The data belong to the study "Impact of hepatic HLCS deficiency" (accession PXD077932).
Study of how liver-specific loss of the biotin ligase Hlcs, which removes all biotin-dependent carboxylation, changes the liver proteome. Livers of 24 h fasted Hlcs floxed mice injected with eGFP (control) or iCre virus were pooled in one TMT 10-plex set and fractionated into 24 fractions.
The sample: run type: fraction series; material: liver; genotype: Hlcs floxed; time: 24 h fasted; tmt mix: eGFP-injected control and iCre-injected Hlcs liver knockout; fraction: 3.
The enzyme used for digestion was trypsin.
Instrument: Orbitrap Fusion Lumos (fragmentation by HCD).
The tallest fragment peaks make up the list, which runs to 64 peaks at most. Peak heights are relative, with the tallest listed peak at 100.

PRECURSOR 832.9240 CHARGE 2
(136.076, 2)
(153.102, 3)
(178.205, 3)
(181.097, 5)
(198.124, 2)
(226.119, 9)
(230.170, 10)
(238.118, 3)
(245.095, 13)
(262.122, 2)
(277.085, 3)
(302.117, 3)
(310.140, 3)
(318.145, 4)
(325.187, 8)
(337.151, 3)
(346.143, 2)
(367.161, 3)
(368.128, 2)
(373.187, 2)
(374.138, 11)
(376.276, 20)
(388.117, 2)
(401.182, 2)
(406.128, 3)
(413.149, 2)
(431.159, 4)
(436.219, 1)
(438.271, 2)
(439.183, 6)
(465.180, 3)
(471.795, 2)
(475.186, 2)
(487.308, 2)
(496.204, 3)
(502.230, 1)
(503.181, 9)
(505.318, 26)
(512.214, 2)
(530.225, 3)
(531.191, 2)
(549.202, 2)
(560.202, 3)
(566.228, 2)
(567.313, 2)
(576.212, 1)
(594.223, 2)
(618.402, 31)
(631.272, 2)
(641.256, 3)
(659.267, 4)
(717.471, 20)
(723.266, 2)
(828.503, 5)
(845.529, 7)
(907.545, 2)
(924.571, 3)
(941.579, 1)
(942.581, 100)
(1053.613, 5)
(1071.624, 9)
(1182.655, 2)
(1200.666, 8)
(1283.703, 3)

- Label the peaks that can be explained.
  immonium Y 136.076; int(PQ-CO) 198.124; int(PQ) 226.119; intact tag 230.170; int(PM(ox)) 245.095; int(M(ox)E) 277.085; int(GPM(ox)) 302.117; b3+ 318.145; int(PQV) 325.187; int(PM(ox)E) 374.138; y1+ 376.276; int(M(ox)EE-H2O) 388.117; b4-CH4SO+ 401.182; int(M(ox)EE) 406.128; int(GPM(ox)E) 431.159; int(PQVI) 438.271; b4+ 465.180; y6++ 471.795; y2-H2O+ 487.308; int(PM(ox)EE) 503.181; y2+ 505.318; b5-CH4SO+ 530.225; a5+ 566.228; int(PQVIE) 567.313; b5-H2O+ 576.212; b5+ 594.223; y3+ 618.402; b6-CH4SO+ 659.267; y4+ 717.471; b6+ 723.266; y5-NH3+ 828.503; y5+ 845.529; y6-H2O+ 924.571; y6+ 942.581; y7-H2O+ 1053.613; y7+ 1071.624; y8-H2O+ 1182.655; y8+ 1200.666; y9-CH4SO+ 1283.703

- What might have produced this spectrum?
  YGPM(ox)EEPQVIEK(tmt)
Confidence: confident
Close rivals: -

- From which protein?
  Phospholipid hydroperoxide glutathione peroxidase GPX4 (Gpx4, O70325), residues 180 to 191.

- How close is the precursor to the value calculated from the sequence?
  The theoretical m/z is 832.9238, which gives an error of +0.3 ppm.